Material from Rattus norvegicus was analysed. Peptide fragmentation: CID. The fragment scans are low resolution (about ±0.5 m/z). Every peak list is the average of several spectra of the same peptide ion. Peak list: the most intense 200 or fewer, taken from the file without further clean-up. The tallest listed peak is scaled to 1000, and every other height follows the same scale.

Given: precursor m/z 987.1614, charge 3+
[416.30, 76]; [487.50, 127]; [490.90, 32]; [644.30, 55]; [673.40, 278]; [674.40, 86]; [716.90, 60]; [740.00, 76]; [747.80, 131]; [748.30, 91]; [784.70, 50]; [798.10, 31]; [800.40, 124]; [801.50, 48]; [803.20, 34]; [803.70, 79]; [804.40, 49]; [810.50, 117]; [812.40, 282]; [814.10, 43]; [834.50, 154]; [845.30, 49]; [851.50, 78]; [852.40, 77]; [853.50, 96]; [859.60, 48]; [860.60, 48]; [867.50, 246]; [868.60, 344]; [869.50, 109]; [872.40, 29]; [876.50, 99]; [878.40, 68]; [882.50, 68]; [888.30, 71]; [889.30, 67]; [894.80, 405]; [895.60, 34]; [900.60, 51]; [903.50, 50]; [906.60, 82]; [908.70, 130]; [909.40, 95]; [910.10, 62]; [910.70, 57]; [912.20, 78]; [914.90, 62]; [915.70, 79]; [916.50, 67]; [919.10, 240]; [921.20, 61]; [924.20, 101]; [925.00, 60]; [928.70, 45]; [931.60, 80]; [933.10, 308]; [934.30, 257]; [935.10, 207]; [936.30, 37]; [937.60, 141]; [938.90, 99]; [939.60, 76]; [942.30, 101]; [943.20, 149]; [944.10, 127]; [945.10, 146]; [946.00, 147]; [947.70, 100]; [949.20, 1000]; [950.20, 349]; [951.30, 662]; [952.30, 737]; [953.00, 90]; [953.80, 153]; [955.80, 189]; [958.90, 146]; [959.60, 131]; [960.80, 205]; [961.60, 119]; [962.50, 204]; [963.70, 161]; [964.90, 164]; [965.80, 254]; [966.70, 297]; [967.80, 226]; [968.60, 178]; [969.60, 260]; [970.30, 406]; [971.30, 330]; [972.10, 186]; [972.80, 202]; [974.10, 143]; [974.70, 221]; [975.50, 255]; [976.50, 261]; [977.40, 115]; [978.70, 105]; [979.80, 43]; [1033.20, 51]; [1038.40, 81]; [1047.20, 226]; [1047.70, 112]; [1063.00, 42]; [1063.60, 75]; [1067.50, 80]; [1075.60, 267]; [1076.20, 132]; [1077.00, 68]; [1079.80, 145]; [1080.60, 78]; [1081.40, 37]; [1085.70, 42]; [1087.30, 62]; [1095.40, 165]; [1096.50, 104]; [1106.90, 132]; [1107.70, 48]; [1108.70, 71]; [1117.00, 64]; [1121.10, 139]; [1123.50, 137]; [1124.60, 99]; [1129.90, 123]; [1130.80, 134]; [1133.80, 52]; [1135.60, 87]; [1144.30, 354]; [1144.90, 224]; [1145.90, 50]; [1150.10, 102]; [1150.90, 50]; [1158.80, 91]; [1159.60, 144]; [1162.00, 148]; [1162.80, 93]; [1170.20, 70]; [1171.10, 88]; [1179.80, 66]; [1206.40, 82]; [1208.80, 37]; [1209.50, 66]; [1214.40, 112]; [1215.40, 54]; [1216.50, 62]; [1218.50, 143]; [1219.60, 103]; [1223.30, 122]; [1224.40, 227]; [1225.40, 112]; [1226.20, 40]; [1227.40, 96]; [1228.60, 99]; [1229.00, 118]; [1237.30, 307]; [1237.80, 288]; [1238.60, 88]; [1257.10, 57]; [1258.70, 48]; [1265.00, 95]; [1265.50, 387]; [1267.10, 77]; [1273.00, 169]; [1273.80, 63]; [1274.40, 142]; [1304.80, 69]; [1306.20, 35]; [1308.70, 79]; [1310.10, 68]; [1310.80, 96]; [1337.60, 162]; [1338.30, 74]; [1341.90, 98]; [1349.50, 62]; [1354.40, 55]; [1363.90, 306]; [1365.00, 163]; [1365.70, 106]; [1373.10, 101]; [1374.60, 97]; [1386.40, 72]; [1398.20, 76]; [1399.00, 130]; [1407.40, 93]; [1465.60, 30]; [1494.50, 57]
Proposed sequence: DYHVERPLLNQEQLEDLGHWGPVSK
Certainty: very high
Mods: none
Molecular formula: C132H199N37O41
Share of listed intensity explained: 26%
Peak annotations:
  416.30 b3
  487.50 y5
  644.30 b5
  673.40 y6
  674.40 y6 13C
  798.10 y14 2+
  800.40 b6
  801.50 b6 13C
  810.50 y7
  867.50 y8
  868.60 b14 2+
  894.80 y23 3+
  919.10 y16 2+
  933.10 b15 2+
  949.20 y24 3+
  975.50 y17 2+
  1047.20 b17 2+
  1075.60 b18 2+
  1123.50 b9
  1124.60 b9 13C
  1144.30 b19 2+
  1158.80 y20 2+
  1223.30 y21 2+
  1237.30 b20 2+
  1265.50 b21 2+
  1273.00 y22 2+
  1363.90 b23 2+
  1365.70 b11
  1407.40 b24 2+